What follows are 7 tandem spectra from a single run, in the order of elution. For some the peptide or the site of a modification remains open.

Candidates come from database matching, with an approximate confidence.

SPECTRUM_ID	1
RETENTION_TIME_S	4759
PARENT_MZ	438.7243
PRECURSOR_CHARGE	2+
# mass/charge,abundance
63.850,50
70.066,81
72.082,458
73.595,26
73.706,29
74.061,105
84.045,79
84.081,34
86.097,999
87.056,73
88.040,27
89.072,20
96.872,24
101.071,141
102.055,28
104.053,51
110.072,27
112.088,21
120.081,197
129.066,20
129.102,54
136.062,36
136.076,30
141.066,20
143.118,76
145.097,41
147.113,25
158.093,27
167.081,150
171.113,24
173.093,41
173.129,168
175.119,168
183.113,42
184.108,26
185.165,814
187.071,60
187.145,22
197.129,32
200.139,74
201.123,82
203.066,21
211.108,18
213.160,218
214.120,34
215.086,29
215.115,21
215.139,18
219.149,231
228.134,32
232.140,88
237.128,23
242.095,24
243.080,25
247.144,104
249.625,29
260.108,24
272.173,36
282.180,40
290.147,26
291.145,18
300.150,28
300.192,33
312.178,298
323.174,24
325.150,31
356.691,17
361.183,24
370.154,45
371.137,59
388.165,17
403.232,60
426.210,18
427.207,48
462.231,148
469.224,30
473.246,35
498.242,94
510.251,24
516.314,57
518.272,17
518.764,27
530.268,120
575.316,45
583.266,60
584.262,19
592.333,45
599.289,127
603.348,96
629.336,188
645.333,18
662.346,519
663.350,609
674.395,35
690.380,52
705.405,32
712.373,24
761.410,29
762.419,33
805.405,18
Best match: AN(+0.98)SSLLDR [95%]
Mass error: -0.9 ppm; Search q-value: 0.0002; Neutral mass: 875.434 Da
Peaks accounted for: 86.097 imm L/I, 88.040 imm D, 112.088 imm R-NH3, 158.093 y(1)-NH3, 175.119 y(1), 187.071 b(2), 290.147 y(2), 403.232 y(3), 516.314 y(4), 603.348 y(5), 690.380 y(6), 805.405 y(7)

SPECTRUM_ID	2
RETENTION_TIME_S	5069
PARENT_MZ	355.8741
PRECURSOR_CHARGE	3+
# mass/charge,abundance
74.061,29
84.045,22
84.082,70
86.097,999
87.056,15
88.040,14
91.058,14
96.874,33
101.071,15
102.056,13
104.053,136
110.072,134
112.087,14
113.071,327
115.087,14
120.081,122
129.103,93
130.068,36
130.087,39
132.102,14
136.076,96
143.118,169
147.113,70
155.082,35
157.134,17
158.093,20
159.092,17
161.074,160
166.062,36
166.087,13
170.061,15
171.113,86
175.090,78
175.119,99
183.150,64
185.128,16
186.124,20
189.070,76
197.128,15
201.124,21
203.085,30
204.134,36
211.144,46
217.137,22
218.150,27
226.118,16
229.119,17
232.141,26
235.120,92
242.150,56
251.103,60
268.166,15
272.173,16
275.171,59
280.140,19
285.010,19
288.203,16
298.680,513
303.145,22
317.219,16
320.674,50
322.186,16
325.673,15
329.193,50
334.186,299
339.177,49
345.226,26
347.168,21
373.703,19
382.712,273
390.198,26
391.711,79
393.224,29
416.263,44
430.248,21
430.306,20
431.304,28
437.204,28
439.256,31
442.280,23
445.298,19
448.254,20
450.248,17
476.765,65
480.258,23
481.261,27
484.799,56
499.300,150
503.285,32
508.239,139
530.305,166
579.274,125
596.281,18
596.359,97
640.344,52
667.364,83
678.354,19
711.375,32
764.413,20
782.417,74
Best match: IGIAAHIDAGK [99%]
Mass error: +2.5 ppm; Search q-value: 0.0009; Neutral mass: 1064.600 Da
Peaks accounted for: 74.061 y(1)^2, 84.082 imm K-NH3, 86.097 imm L/I, 88.040 imm D, 110.072 imm H, 129.103 y(1)-H2O, 130.087 y(1)-NH3, 143.118 a(2), 147.113 y(1), 171.113 b(2), 186.124 y(2)-H2O, 204.134 y(2), 242.150 int(GIA), 275.171 y(3), 280.140 int(AAH), 320.674 y(6)^2, 322.186 int(AHI), 390.198 y(4), 391.711 y(8)^2, 393.224 int(IAAH), 448.254 y(9)^2, 476.765 y(10)^2, 503.285 y(5), 640.344 y(6), 711.375 y(7), 782.417 y(8)

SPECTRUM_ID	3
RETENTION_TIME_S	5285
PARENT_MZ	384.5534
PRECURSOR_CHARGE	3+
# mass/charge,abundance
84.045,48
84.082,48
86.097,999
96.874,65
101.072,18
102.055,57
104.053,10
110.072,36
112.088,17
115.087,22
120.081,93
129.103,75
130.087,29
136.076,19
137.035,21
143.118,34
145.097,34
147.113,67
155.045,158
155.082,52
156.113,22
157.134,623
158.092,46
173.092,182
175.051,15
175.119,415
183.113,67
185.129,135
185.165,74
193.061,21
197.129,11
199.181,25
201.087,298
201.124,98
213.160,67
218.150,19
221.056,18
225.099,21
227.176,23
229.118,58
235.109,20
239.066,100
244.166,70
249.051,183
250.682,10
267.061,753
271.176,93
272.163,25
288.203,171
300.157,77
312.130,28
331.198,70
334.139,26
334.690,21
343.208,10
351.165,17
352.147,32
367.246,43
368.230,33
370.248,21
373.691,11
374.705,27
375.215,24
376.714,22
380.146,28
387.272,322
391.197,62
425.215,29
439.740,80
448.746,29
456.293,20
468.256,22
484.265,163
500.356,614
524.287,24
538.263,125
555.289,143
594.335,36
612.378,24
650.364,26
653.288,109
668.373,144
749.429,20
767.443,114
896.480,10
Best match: AIAEVLSHSPK [99%]
Mass error: +3.2 ppm; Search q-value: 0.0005; Neutral mass: 1150.638 Da
Peaks accounted for: 84.045 imm E-H2O, 84.082 imm K-NH3, 86.097 imm L/I, 102.055 imm E, 110.072 imm H, 129.103 y(1)-H2O, 130.087 y(1)-NH3, 147.113 y(1), 157.134 a(2), 185.129 b(2), 244.166 y(2), 300.157 int(AEV), 312.130 int(SHS), 331.198 y(3), 334.690 y(6)^2, 375.215 y(7)-H2O^2, 425.215 int(LSHS), 439.740 y(8)-H2O^2, 448.746 y(8)^2, 468.256 y(4), 484.265 y(9)^2, 538.263 y(5)-NH3, 555.289 y(5), 650.364 y(6)-H2O, 668.373 y(6), 749.429 y(7)-H2O, 767.443 y(7), 896.480 y(8)

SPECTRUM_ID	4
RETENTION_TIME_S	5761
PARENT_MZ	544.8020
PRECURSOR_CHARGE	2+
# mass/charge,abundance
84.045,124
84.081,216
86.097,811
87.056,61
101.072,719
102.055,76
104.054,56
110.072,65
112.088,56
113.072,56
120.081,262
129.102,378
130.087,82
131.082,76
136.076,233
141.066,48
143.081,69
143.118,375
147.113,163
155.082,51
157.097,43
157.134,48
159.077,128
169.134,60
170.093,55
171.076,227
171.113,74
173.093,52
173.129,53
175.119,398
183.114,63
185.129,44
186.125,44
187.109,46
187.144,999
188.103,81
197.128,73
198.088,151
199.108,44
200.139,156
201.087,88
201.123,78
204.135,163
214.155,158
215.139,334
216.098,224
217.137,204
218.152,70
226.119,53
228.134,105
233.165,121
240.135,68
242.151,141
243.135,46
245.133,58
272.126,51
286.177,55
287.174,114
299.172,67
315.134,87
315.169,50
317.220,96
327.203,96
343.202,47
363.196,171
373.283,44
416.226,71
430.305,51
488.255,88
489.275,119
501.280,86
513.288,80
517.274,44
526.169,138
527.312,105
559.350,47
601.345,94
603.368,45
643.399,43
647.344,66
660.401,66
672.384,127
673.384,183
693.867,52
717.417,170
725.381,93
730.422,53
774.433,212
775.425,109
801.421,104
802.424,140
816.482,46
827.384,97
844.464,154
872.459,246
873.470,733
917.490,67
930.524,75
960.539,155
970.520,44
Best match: ASGVNTELLK(+57.02) [50%]; alternatively ASGVNTE(+57.02)LLK [15%]
The peaks do not settle the modification site.
Neutral mass: 1087.589 Da
Peaks accounted for, assuming the first: 84.045 imm E-H2O, 86.097 imm L/I, 87.056 imm N, 102.055 imm E, 131.082 a(2), 141.066 b(2)-H2O, 159.077 b(2), 186.125 y(1)-H2O, 187.109 y(1)-NH3, 188.103 a(3), 198.088 b(3)-H2O, 204.135 y(1), 216.098 b(3), 287.174 a(4), 315.169 b(4), 317.220 y(2), 430.305 y(3), 559.350 y(4), 660.401 y(5), 774.433 y(6), 930.524 y(8)

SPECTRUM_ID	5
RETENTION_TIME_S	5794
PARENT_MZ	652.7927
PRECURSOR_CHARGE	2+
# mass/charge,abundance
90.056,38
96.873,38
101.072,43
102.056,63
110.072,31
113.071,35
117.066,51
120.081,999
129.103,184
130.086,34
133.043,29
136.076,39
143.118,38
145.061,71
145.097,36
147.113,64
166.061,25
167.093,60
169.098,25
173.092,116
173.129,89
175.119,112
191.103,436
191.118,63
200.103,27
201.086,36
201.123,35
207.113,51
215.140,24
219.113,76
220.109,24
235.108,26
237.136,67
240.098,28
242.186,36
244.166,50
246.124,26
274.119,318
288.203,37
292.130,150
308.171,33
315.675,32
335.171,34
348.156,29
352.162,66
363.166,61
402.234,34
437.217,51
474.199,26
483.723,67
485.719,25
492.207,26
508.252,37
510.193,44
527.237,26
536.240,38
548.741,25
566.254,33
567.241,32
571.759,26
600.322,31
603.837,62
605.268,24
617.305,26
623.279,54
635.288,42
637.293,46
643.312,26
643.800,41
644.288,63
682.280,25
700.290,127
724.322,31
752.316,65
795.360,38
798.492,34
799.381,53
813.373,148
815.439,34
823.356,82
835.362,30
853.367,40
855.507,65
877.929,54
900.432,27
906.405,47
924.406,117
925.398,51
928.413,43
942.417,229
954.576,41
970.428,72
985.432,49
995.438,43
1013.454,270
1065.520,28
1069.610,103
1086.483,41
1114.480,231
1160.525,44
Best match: GSFAELH(+57.02)EGETA [70%]
Neutral mass: 1303.571 Da
Peaks accounted for: 90.056 y(1), 102.056 imm E, 110.072 imm H, 117.066 a(2), 120.081 imm F, 145.061 b(2), 173.092 y(2)-H2O, 191.103 y(2), 191.118 int(FA-CO), 201.086 int(AE), 207.113 int(SF-CO), 219.113 int(FA), 235.108 int(SF), 274.119 b(3)-H2O, 292.130 b(3), 308.171 int(LH(+57.02)), 335.171 a(4), 348.156 int(FAE), 363.166 b(4), 437.217 int(ELH(+57.02)), 474.199 b(5)-H2O, 492.207 b(5), 508.252 int(AELH(+57.02)), 510.193 int(H(+57.02)EGE), 548.741 b(10)-H2O^2, 566.254 int(ELH(+57.02)E), 571.759 y(10)-H2O^2, 682.280 y(6)-H2O, 700.290 y(6), 795.360 y(7)-H2O, 799.381 b(7), 813.373 y(7), 924.406 y(8)-H2O, 928.413 b(8), 942.417 y(8), 985.432 b(9), 995.438 y(9)-H2O, 1013.454 y(9), 1086.483 a(10), 1114.480 b(10), 1160.525 y(10)

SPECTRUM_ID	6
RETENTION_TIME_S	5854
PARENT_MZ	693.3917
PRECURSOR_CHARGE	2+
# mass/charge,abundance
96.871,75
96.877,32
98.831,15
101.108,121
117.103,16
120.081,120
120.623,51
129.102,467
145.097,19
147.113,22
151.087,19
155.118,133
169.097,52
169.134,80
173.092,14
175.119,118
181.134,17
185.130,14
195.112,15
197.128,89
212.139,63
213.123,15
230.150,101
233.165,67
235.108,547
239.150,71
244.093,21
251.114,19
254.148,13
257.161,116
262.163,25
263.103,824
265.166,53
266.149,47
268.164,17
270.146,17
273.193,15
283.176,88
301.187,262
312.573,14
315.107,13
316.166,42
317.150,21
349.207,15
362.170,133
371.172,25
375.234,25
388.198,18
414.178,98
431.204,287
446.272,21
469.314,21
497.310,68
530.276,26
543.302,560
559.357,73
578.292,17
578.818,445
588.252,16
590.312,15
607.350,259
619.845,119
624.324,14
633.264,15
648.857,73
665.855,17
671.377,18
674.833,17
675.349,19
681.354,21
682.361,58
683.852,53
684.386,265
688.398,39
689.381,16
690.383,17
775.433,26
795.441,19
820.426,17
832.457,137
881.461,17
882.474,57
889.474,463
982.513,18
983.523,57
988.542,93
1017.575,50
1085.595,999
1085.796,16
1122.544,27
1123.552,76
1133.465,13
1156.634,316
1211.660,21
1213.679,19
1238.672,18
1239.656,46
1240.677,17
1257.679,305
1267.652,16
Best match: KTAPVGGSELASLR [99%]
Mass error: +1.0 ppm; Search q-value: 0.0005; Neutral mass: 1384.769 Da
Peaks accounted for: 101.108 a(1), 145.097 int(TA-CO), 169.097 int(AP), 169.134 int(PV-CO), 173.092 int(TA), 175.119 y(1), 185.130 int(LA), 197.128 int(PV), 212.139 b(2)-H2O, 213.123 b(2)-NH3, 230.150 b(2), 254.148 int(PVG), 268.164 int(APV), 270.146 int(TAP), 273.193 a(3), 283.176 b(3)-H2O, 301.187 b(3), 375.234 y(3), 446.272 y(4), 469.314 a(5), 497.310 b(5), 543.302 y(11)^2, 559.357 y(5), 578.818 y(12)^2, 671.377 y(6)-NH3, 681.354 b(8)-NH3, 684.386 precursor-H2O^2, 688.398 y(6), 775.433 y(7), 832.457 y(8), 889.474 y(9), 988.542 y(10), 1085.595 y(11), 1156.634 y(12), 1211.660 b(13), 1239.656 y(13)-H2O, 1257.679 y(13)

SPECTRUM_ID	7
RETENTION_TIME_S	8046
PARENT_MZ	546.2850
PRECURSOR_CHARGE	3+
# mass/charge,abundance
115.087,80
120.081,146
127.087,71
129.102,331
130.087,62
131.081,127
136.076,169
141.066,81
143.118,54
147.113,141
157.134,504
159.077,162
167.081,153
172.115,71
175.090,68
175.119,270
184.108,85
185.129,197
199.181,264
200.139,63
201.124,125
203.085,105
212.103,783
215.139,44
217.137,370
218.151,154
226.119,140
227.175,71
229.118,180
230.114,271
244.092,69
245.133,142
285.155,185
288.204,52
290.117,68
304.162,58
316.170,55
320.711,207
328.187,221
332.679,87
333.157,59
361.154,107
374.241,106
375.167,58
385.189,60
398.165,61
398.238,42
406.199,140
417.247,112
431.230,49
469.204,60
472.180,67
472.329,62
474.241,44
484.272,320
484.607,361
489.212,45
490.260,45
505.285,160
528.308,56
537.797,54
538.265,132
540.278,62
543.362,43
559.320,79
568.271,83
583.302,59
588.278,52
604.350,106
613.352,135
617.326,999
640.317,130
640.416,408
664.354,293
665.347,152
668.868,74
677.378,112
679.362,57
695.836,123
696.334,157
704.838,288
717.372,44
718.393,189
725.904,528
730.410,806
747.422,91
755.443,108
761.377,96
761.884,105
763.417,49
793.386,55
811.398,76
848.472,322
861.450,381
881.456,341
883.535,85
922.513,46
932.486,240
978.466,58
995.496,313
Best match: LLENEDSFKELAAR at M+2 [70%]
Neutral mass: 1635.833 Da (M+2 peak)
Peaks accounted for: 120.081 imm F, 175.119 y(1), 199.181 a(2), 227.175 b(2), 559.320 y(5), 640.317 y(11)^2, 695.836 y(12)-H2O^2, 696.334 y(12)-H2O^2 isotope, 704.838 y(12)^2, 761.377 y(13)^2, 761.884 y(13)^2 isotope

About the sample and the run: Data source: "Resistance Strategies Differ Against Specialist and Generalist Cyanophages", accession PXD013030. The digesting enzyme was trypsin. Spectra were recorded on Q Exactive using HCD fragmentation.